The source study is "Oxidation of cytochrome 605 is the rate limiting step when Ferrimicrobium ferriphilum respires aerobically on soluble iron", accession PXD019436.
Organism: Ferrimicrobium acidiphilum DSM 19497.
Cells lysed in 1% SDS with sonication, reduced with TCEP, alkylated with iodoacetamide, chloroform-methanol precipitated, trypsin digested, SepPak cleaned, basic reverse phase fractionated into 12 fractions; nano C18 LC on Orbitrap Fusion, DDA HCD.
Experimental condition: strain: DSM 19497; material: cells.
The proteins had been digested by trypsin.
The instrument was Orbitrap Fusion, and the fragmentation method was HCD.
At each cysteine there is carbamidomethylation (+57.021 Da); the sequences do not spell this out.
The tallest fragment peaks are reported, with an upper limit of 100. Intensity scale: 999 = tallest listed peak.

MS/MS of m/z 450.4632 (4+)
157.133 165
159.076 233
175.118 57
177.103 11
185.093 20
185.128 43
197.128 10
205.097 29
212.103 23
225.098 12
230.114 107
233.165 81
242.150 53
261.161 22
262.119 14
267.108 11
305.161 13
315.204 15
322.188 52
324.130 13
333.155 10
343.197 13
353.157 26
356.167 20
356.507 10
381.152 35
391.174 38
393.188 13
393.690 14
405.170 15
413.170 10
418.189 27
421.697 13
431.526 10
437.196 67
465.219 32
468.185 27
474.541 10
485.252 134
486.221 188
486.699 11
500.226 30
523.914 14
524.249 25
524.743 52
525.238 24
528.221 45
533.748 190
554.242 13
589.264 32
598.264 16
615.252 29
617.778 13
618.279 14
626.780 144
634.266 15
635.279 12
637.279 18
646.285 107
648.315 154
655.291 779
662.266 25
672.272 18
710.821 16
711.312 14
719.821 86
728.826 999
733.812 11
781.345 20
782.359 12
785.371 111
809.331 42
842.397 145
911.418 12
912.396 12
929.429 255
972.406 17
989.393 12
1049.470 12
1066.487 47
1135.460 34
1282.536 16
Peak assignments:
175.118 → y1 +R
322.188 → y2 +F
485.252 → y3 +Y
648.315 → y4 +Y
785.371 → y5 +H
393.188 → y5^2+
842.397 → y6 +G
421.697 → y6^2+
929.429 → y7 +S
465.219 → y7^2+
1066.487 → y8 +H
533.748 → y8^2+
356.167 → y8^3+
598.264 → y9^2+ +E
626.780 → y10^2+ +G
418.189 → y10^3+
655.291 → y11^2+ +G
437.196 → y11^3+
728.826 → y12^2+ +F
486.221 → y12^3+
523.914 → y13^3+ +I
159.076 → b2 +TG
230.114 → b3 +A
343.197 → b4 +I
305.161 → y2-NH3
911.418 → y7-H2O
912.396 → y7-NH3
1049.470 → y8-NH3
524.743 → y8-H2O^2+
525.238 → y8-NH3^2+
589.264 → y9-H2O^2+
617.778 → y10-H2O^2+
646.285 → y11-H2O^2+
719.821 → y12-H2O^2+
212.103 → b3-H2O
315.204 → a4
157.133 → int. AI-CO
177.103 → int. FG-CO
185.128 → int. AI
205.097 → int. FG
225.098 → int. HS
233.165 → int. IF-CO
242.150 → int. GAI
261.161 → int. IF
262.119 → int. FGG
267.108 → int. EH
324.130 → int. GEH
381.152 → int. GGEH
524.249 → y13^3+ M+1
618.279 → y10-H2O^2+ M+1
Best match: TGAIFGGEHSGHYYFR
How sure: 0.99
Formula: C83H111N23O23 | Precursor mass error: +0.8 ppm | Intensity explained: 89% | Cleavages seen: 14 of 15 | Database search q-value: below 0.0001 | From protein: Phosphomannomutase/phosphoglucomutase (algC, A0A0D8FVV0) | Organism: Ferrimicrobium acidiphilum